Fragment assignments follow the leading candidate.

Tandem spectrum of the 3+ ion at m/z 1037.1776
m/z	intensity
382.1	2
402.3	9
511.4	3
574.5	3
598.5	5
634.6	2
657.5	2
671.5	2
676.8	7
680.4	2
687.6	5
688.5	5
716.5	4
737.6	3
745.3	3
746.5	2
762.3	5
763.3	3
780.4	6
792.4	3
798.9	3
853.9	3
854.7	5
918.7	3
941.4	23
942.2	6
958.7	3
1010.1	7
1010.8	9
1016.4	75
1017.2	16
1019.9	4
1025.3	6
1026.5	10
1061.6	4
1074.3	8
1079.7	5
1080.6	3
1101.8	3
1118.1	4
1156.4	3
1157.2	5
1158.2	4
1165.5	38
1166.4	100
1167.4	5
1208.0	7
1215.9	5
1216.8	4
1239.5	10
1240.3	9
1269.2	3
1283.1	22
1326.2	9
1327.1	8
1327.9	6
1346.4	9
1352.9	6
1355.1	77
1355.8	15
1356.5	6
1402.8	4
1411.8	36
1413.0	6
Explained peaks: y5 574.5, y6 +L 687.6, y11 1352.9, y14²⁺ +LQI 853.9, y17²⁺ +PVQ 1016.4, y20²⁺ +PSD 1165.5, y21²⁺ +M[+15.9949] 1239.5, y22²⁺ +S 1283.1, y23²⁺ +S 1326.2, y24²⁺ +G 1355.1, y25³⁺ +I 941.4, b3 +C[+57.0215]QI 402.3, b7 780.4, b7-H2O 762.3
Candidates:
#1 C[+57.0215]QIGSSM[+15.9949]PSDPVQLQIHNDWLLLQASR (fairly high)
Elemental formula: C133H213N39O43S2
Calculated monoisotopic mass: 3108.5121 Da
Error: -0.4 ppm
Explained intensity: 43%
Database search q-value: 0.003
Species: Mus musculus
Observed mass: 3108.511 Da

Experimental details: The sample analysed here came from Mus musculus. BMDM lysates in NP-40 buffer immunoprecipitated with antibody and Protein A/G agarose; eluate briefly run into a 4–20% Bis-Tris gel, excised, and in-gel digested with trypsin/LysC; reversed-phase nanoLC on a Q Exactive. Recorded for this sample: material: bone marrow-derived macrophages; extract: antibody immunoprecipitate, in-gel trypsin/LysC digest. Proteins were proteolysed with trypsin. Instrument | Q Exactive. Fragment tolerance: 0.5 m/z.